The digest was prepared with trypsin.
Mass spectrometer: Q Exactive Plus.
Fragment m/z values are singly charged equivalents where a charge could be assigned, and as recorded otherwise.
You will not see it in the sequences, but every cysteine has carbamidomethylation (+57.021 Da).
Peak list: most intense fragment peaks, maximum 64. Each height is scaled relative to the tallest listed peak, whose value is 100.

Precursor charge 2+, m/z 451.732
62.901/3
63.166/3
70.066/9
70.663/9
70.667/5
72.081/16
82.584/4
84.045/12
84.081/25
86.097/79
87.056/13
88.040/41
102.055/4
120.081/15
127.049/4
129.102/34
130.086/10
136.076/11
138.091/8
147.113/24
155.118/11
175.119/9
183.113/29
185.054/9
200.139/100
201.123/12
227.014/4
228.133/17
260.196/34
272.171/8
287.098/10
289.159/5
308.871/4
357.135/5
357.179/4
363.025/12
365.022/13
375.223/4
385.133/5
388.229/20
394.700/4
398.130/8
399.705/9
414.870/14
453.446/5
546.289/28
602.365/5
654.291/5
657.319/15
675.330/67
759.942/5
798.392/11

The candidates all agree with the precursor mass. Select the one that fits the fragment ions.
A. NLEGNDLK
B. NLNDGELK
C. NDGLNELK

Answer: A (NLEGNDLK).

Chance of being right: 99%
Fragment ions: 84.045 imm. E-18, 84.081 imm. K-17, 86.097 imm. L/I, 87.056 a1, 88.040 imm. D, 102.055 imm. E, 129.102 y1-18, 130.086 y1-17, 147.113 y1, 200.139 a2, 228.133 b2, 260.196 y2, 287.098 internal GND, 357.179 b3, 375.223 y3, 546.289 y5, 657.319 y6-18, 675.330 y6